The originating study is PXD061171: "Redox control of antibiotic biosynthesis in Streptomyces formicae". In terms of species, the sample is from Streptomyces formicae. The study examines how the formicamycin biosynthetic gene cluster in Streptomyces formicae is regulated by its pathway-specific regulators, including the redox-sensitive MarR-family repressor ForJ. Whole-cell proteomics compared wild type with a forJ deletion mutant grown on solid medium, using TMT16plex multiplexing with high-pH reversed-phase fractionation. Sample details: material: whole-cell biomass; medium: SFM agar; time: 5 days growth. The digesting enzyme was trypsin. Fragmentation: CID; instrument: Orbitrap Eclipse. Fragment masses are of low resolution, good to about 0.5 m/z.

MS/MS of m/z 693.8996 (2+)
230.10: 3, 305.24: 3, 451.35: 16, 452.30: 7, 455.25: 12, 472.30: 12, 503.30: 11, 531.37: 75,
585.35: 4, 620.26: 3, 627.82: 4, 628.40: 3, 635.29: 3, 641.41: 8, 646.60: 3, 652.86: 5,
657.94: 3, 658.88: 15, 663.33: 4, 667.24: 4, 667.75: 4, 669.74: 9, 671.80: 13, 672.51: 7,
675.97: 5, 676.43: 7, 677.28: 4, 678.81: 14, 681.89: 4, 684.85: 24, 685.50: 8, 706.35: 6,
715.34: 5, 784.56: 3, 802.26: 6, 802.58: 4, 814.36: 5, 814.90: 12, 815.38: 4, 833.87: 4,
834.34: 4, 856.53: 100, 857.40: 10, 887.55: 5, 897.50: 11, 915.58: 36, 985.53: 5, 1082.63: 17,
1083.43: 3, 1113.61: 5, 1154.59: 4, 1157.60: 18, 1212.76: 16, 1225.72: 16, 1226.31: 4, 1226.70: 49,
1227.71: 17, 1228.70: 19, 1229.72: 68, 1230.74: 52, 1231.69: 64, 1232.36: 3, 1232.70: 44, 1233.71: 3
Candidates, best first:
- (+304.21)-PEPSSLPTVR [99%]
PTMs: a TMTpro tag on the N-terminus
Chemical formula: C55[13C]7H104N14[15N]2O19
Matched intensity: 38%
Cleavages seen: 8 of 9
Order not fixed by the main ion series: P7-T8
Peak identities:
ion	m/z
y4	472.30
y5 +L	585.35
y6 +S	672.51
y8 +PS	856.53
y9 +E	985.53
b2 +(+304.21)-PE	531.37
b3 +P	628.40
b4 +S	715.34
b5 +S	802.58
b6 +L	915.58
b8 +PT	1113.61
b9 +V	1212.76
y4-NH3	455.25
b5-H2O	784.56
b6-H2O	897.50
a2	503.30
a6	887.55
p-H2O^2+	684.85
y8 M+1	857.40